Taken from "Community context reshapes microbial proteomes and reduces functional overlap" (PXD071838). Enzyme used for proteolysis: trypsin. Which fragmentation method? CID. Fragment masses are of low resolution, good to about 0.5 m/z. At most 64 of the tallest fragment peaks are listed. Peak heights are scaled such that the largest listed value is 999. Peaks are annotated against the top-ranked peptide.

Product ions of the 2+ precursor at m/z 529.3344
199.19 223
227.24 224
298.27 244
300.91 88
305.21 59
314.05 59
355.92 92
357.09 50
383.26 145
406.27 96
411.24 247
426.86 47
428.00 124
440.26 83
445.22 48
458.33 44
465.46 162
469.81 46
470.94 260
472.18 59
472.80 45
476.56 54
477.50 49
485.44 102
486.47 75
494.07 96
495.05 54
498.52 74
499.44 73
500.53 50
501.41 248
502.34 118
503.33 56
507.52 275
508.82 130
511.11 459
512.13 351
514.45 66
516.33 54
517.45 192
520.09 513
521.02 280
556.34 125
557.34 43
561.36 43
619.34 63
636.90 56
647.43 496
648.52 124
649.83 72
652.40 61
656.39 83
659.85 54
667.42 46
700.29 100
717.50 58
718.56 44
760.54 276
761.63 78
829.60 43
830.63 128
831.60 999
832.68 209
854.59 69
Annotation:
* 199.19 = a2
* 227.24 = b2
* 298.27 = b3
* 305.21 = y3
* 383.26 = a4
* 406.27 = y4
* 411.24 = b4
* 472.80 = y9²⁺
* 516.33 = y5-H2O
* 520.09 = p-H2O²⁺
* 647.43 = y6
* 648.52 = y6 13C
* 652.40 = b6
* 760.54 = y7
* 761.63 = y7 13C
* 831.60 = y8
* 832.68 = y8 13C
* 854.59 = b8
Rank 1: LLAIIQTTGK 0.99
Modified residues: none; Chemical formula: C48H88N12O14; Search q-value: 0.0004; From protein: Beta-galactosidase (SAMN02745229_03263, A0A1M6C3T4); Location: 745-754; Species: Butyrivibrio fibrisolvens; Neutral mass: 1056.654 Da; Residues whose order the peaks leave open: I5-Q6, G9-K10